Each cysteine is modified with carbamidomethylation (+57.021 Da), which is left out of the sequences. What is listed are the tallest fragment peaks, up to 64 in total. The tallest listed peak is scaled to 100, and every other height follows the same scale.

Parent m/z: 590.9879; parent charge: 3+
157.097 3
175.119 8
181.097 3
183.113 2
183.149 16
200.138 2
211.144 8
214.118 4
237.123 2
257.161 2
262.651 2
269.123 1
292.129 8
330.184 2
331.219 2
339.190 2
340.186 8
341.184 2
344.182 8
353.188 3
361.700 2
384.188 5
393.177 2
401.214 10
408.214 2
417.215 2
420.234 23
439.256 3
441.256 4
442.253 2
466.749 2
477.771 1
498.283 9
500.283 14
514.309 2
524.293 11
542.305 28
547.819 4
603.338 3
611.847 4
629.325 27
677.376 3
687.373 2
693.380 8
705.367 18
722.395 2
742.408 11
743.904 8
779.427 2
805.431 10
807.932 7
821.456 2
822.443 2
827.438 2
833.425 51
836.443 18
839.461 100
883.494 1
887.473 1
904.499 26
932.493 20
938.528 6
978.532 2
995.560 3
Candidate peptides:
1) RVGGATYQVPIEVPER: very strong
Molecular formula: C78H127N23O24 | Calculated monoisotopic mass: 1769.9424 Da | Precursor mass error: -0.3 ppm | Explained intensity: 82% | Cleavages seen: 11 of 15 | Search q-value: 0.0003 | Order not shown by the fragments: V2-A5, P14-E15
Assignments:
157.097 3 int. VG
175.119 8 y(1)
181.097 3 n/a
183.113 2 n/a
183.149 16 int. PI-CO
200.138 2 n/a
211.144 8 int. PI
214.118 4 int. VGG
237.123 2 n/a
257.161 2 n/a
262.651 2 b(6)-H2O^2
269.123 1 n/a
292.129 8 int. YQ
330.184 2 n/a
331.219 2 n/a
339.190 2 n/a
340.186 8 int. PIE
341.184 2 n/a
344.182 8 b(7)-H2O^2
353.188 3 b(7)^2
361.700 2 n/a
384.188 5 y(3)-NH3
393.177 2 int. TYQ
401.214 10 y(3)
408.214 2 b(8)-H2O^2
417.215 2 b(8)^2
420.234 23 y(7)^2
439.256 3 int. VPIE
441.256 4 b(5)
442.253 2 n/a
466.749 2 b(9)^2
477.771 1 n/a
498.283 9 n/a
500.283 14 y(4)
514.309 2 a(6)
524.293 11 b(6)-H2O
542.305 28 b(6)
547.819 4 n/a
603.338 3 n/a
611.847 4 n/a
629.325 27 y(5)
677.376 3 a(7)
687.373 2 n/a
693.380 8 n/a
705.367 18 b(7)
722.395 2 n/a
742.408 11 y(6)
743.904 8 n/a
779.427 2 n/a
805.431 10 a(8)
807.932 7 y(15)^2
821.456 2 y(7)-H2O
822.443 2 n/a
827.438 2 n/a
833.425 51 b(8)
836.443 18 n/a
839.461 100 y(7)
883.494 1 n/a
887.473 1 n/a
904.499 26 a(9)
932.493 20 b(9)
938.528 6 y(8)
978.532 2 n/a
995.560 3 n/a

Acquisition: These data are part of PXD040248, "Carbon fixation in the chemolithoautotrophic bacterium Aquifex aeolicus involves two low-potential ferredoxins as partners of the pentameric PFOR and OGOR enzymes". Sample organism: Aquifex aeolicus. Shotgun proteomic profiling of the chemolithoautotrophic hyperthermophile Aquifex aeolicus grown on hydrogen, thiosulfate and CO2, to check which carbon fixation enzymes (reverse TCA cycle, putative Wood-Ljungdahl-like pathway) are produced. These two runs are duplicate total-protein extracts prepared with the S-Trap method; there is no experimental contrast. Recorded for this sample: strain: VF5; material: cells; medium: SME mineral medium with thiosulfate under H2/CO2; time: late exponential phase; extract: total protein extract (5% SDS), S-Trap digestion. Proteolytic enzyme: trypsin. Instrument: Q Exactive, HCD.